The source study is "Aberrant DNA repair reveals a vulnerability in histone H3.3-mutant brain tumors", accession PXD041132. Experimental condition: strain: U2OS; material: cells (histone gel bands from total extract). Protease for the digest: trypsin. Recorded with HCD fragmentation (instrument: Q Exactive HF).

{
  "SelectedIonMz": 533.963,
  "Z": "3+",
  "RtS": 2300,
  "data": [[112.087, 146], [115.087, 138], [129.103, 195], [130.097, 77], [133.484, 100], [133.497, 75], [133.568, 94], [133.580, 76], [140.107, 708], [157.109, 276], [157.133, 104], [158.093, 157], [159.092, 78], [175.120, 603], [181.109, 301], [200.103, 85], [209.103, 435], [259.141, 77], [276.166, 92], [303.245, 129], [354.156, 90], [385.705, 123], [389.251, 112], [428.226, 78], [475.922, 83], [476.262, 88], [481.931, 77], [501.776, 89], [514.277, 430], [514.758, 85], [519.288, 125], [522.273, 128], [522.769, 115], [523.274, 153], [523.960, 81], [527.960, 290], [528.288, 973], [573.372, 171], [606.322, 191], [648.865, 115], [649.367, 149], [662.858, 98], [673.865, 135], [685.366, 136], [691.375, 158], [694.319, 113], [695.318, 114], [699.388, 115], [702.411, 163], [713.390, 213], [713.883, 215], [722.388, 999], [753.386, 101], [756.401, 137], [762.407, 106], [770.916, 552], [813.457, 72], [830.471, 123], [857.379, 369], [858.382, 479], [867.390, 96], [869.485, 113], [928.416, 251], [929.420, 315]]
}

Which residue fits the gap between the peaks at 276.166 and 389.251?
The interval measures 113.085 and matches leucine or isoleucine (L/I), residue mass 113.084.

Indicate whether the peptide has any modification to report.
Yes, the following: propionylation on K9.

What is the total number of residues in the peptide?
Number of residues: 12.

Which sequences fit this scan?
RPSSWRQEK(+56.03)ITR - highly likely, 90%

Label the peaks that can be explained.
175.120 y1+
276.166 y2+
389.251 y3+
573.372 y4+
702.411 y5+
830.471 y6+
673.865 y10++
722.388 y11++
481.931 y11+++
428.226 b4+
385.705 b6++
606.322 b9++
662.858 b10++
713.390 b11++
157.109 y1-H2O+
158.093 y1-NH3+
259.141 y2-NH3+
813.457 y6-NH3+
713.883 y11-NH3++
753.386 b6-NH3+
527.960 precursor-H2O+++
528.288 precursor-NH3+++
112.087 Imm-R-NH3
159.092 Imm-W